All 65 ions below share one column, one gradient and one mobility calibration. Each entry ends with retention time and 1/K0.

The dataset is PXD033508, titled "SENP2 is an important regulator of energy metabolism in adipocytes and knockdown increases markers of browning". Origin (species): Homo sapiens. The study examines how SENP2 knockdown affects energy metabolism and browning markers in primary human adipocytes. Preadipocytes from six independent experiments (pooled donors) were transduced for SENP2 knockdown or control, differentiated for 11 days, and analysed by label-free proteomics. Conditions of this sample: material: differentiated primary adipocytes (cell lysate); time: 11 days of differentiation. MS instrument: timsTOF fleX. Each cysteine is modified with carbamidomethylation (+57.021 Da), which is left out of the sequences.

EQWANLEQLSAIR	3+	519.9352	52.9	0.778
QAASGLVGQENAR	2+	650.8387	6.4	0.903
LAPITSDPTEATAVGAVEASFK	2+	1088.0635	59.6	1.199
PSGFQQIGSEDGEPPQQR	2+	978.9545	18.7	1.096
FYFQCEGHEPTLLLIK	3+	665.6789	55.3	0.886
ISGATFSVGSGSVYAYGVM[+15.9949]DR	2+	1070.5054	42.8	1.175
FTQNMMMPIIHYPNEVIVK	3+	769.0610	55.2	0.937
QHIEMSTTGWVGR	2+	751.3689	25.2	0.970
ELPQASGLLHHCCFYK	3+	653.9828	31.6	0.873
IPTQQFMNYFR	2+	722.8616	55.5	0.994
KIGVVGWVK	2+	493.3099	25.7	0.824
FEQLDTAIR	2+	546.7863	25.5	0.853
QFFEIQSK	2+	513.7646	29.8	0.836
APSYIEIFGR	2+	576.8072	48.9	0.886
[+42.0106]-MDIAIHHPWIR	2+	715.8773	46.6	1.007
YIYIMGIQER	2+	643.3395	45.1	0.919
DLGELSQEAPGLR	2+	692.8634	35.2	0.946
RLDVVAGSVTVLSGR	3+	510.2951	35.9	0.845
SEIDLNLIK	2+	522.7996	34.1	0.849
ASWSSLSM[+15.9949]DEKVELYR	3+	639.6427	37.2	0.888
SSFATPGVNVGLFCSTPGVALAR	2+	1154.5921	61.0	1.230
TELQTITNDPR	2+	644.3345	15.5	0.920
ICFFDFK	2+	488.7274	55.7	0.803
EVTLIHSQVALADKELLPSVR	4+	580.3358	45.8	0.894
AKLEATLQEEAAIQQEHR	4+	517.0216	24.3	0.796
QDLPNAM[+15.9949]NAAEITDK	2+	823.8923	20.7	1.024
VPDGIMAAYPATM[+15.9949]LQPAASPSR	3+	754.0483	42.4	0.968
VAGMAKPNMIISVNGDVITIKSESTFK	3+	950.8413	49.5	1.202
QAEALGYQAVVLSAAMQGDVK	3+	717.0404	61.1	0.965
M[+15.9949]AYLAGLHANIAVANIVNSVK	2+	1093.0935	59.2	1.275
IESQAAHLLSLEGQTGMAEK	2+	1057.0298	40.6	1.206
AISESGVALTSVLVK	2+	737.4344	46.5	1.065
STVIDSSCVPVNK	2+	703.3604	14.6	0.965
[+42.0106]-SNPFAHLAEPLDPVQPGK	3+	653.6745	58.0	0.885
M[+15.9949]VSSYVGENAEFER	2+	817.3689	23.2	0.997
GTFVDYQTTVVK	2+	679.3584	27.9	0.956
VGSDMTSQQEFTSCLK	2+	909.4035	28.5	1.066
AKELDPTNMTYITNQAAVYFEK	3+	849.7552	59.3	0.941
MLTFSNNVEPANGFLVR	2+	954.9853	55.4	1.104
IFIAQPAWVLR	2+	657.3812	59.0	0.930
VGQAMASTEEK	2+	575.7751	4.9	0.855
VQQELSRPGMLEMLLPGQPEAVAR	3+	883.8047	58.6	0.995
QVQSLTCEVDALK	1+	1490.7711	35.5	1.550
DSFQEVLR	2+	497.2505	28.2	0.835
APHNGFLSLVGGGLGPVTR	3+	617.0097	54.0	0.844
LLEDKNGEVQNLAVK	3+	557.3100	18.8	0.802
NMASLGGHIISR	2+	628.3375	21.1	0.968
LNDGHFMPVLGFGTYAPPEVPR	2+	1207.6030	61.1	1.246
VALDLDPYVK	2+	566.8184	42.1	0.910
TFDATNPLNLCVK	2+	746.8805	45.9	0.993
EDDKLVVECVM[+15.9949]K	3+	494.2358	14.2	0.804
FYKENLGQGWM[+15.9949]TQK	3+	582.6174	22.6	0.794
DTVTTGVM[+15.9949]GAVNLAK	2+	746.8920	30.6	1.076
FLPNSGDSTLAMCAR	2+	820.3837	30.9	1.017
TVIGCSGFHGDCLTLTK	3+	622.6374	31.1	0.825
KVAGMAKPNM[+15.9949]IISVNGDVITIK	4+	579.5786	37.8	0.877
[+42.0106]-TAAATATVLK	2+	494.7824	25.7	0.824
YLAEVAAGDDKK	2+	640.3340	6.7	0.944
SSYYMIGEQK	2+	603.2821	21.7	0.892
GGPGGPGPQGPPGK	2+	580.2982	5.1	0.827
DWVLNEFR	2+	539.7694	52.8	0.853
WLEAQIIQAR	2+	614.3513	40.0	0.910
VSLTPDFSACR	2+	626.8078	31.0	0.893
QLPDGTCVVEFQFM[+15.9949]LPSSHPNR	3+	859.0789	53.9	0.992
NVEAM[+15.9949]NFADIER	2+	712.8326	26.8	0.962